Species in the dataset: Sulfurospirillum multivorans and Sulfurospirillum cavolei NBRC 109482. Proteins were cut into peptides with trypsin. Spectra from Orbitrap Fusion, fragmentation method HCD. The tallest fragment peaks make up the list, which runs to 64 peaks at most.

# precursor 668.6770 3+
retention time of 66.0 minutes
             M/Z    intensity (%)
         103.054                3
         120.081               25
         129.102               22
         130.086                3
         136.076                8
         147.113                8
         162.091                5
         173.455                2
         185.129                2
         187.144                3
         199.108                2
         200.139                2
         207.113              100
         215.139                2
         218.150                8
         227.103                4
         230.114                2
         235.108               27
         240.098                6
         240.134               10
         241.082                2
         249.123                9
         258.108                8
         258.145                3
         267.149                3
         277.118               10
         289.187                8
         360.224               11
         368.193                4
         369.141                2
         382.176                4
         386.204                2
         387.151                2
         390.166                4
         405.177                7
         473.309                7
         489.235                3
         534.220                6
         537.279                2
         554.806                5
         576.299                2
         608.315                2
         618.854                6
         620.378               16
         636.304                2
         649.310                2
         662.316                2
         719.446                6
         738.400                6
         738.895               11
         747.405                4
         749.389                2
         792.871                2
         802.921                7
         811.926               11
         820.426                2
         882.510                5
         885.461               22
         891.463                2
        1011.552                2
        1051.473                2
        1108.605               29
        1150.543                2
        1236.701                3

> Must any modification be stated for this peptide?
Modifications to report: none.

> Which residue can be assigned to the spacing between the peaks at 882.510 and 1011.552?
The interval measures 129.042 and matches glutamate (E), residue mass 129.043.

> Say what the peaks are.
immonium F: 120.08
y1-H2O: 129.10
y1-NH3: 130.09
immonium Y: 136.08
y1: 147.11
internal LA: 185.13
internal PE-CO: 199.11
y2-H2O: 200.14
a2: 207.11
y2: 218.15
internal PE: 227.10
internal EQ-CO: 230.11
b2: 235.11
internal EQ-H2O: 240.10
internal EK-H2O: 240.13
internal FE-CO: 249.12
internal EQ: 258.11
internal EK: 258.15
internal FE: 277.12
y3: 289.19
y4: 360.22
internal QEK-H2O: 368.19
internal EQE-H2O: 369.14
b3: 382.18
internal QEK: 386.20
internal EQE: 387.15
internal PEY: 390.17
internal FEQ: 405.18
y5: 473.31
internal PEYV: 489.24
internal FEQE: 534.22
y10++: 554.81
y11++: 618.85
y6: 620.38
internal PEYVF: 636.30
y7: 719.45
y13-H2O++: 738.40
y13-NH3++: 738.90
y13++: 747.41
internal PEYVFL: 749.39
y14-H2O++: 802.92
y14++: 811.93
y8: 882.51
y15++: 885.46
y9: 1011.55
y10: 1108.61
y11: 1236.70

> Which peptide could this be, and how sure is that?
SFFEQEKPEYVFLAAAK
Probability: 99%

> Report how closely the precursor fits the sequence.
Compared with the calculated m/z (668.6753), the error amounts to +2.6 ppm.

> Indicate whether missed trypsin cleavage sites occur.
Zero missed sites.

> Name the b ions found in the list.
b2 and b3.

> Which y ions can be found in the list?
y1, y2, y3, y4, y5, y6, y7, y8, y9, y10, y11, y13, y14 and y15.